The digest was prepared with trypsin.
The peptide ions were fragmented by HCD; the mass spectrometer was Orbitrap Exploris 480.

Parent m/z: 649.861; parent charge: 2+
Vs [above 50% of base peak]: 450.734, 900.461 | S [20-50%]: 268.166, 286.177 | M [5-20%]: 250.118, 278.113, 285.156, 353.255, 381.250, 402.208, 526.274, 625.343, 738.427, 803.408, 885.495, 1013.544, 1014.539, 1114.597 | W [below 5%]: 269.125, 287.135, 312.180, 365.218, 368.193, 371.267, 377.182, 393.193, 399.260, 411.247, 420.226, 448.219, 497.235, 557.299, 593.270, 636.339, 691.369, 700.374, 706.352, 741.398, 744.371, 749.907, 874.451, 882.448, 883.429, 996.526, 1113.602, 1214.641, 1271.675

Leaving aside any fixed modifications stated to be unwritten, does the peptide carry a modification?
None.

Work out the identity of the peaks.
393.19	y3
593.27	y5
706.35	y6
803.41	y7
402.21	y7^2
900.46	y8
450.73	y8^2
1013.54	y9
1114.60	y10
286.18	b3
399.26	b4
882.45	y8-H2O
883.43	y8-NH3
996.53	y9-NH3
268.17	b3-H2O
381.25	b4-H2O
371.27	a4

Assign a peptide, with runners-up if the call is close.
ALTLPPIAEMSR
Assignment confidence: secure

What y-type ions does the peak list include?
y3, y5, y6, y7, y8, y9 and y10.

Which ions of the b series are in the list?
b3 and b4.

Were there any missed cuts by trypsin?
It has none.